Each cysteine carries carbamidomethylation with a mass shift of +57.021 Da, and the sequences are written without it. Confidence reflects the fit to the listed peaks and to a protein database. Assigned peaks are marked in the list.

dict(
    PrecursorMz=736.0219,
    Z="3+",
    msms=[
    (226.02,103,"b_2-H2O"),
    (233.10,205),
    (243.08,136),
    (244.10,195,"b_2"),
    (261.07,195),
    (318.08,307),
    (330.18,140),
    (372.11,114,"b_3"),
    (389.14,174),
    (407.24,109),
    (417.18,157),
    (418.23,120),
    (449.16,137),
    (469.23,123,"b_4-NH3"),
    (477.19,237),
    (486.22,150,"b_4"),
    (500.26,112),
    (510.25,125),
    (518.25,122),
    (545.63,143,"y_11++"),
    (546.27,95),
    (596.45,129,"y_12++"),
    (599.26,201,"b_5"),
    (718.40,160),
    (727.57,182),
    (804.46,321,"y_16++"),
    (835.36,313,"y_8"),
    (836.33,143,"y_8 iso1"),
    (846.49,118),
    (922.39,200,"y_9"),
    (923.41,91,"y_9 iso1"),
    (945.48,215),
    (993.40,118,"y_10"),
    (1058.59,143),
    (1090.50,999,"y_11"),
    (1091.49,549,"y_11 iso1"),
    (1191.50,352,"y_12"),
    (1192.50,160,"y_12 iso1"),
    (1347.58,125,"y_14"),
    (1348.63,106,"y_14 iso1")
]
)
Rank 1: DQQNLPYGVTPASPSGHSQGR[Label:13C(6)15N(4)] [99%]
PTMs: a heavy SILAC label on R21; Chemical formula: C86[13C]6H142N26[15N]4O33; Theoretical neutral mass: 2205.0438 Da; Error: +0.0 ppm; Share of listed intensity explained: 59%; Backbone bonds with an ion: 10 of 20; Protein's organism: Homo sapiens

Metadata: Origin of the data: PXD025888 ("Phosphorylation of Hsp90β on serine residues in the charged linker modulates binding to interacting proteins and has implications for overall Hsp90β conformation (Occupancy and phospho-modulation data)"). Organism(s): Homo sapiens. The instrument was Orbitrap Fusion. Fragment tolerance: 0.5 m/z.